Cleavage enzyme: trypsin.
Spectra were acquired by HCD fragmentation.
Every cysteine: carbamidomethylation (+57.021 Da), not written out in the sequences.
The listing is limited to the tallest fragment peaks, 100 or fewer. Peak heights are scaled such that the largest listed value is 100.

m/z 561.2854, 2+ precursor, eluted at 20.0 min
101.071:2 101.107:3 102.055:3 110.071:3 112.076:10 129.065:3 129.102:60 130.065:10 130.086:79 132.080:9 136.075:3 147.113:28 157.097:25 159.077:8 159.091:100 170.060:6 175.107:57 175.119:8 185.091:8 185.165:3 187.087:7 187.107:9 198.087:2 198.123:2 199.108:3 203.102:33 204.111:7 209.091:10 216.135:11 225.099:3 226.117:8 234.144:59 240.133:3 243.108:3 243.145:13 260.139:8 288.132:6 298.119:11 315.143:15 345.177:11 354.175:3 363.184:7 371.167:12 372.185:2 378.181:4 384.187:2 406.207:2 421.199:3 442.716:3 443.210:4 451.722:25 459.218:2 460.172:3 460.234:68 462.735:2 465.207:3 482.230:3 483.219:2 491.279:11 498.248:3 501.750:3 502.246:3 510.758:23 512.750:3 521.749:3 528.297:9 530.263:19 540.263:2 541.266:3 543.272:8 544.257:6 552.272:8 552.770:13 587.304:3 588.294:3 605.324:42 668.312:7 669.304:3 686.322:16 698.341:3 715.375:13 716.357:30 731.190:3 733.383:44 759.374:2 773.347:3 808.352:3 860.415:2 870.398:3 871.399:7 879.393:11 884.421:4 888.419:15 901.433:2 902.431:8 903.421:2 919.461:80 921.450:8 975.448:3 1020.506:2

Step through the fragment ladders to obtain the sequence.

Given a precursor m/z of 561.2854 and a charge of 2+, the neutral mass equals 1120.556 Da.

y-ion ladder, read starting at the C-terminus, from H2O plus a proton (19.018):
y1 147.113: +128.095 = K
y2 234.144: +87.031 = S
y3 363.184: +129.040 = E
y4 491.279: +128.095 = K
y5 605.324: +114.045 = N
y6 733.383: +128.059 = Q
y7 919.461: +186.078 = W
y8 1020.506: +101.045 = T
Spacing between the final y ion and MH+: 101.06 = T

Here is the b series, read from the N-terminus and starting from a proton (1.007):
b2 203.102: +202.095 = a gap consistent with A + M, or T + T
b(n) 759.374: +556.272 = residues left unassigned
b(n) 888.419: +129.045 = E
b(n) 975.448: +87.029 = S
Last b -> MH+ - H2O (whole peptide): 128.10 = K

matched_peptide = TTWQNKESK; calculated_mass = 1120.551 Da.

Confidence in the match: 99%
Peak labels:
- y1+, 147.113
- y2+, 234.144
- y3+, 363.184
- y4+, 491.279
- y5+, 605.324
- y6+, 733.383
- y7+, 919.461
- y7++, 460.234
- y8+, 1020.506
- y8++, 510.758
- b2+, 203.102
- b6+, 759.374
- b7+, 888.419
- b8+, 975.448
- y1-H2O+, 129.102
- y1-NH3+, 130.086
- y2-H2O+, 216.135
- y3-H2O+, 345.177
- y5-NH3+, 588.294
- y6-H2O+, 715.375
- y6-NH3+, 716.357
- y7-NH3+, 902.431
- y7-NH3++, 451.722
- y8-H2O++, 501.750
- y8-NH3++, 502.246
- b2-H2O+, 185.091
- b3-H2O+, 371.167
- b7-NH3+, 871.399
- a2+, 175.107
- precursor-H2O++, 552.272
- precursor-NH3++, 552.770
- internal QN, 243.108
- internal NK, 243.145
- internal TW-CO, 260.139
- internal TW, 288.132
- internal WQ, 315.143
- internal NKE-H2O, 354.175
- internal NKE, 372.185
- internal NKES, 459.218
- imm. Q, 101.071
- imm. K, 101.107
- imm. E, 102.055
- imm. W, 159.091